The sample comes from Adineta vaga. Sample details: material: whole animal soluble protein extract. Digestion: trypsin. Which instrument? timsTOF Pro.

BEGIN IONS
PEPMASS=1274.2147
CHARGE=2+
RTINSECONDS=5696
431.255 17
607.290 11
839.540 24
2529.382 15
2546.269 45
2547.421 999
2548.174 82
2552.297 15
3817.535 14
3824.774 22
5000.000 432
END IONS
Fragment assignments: 2547.421 (p+) | 839.540 (y8+) | 431.255 (y4+)
Suggested sequence: (pyro)-QEFSNLLEKPQLQGIPVLVLGNK
Probability correct: 60%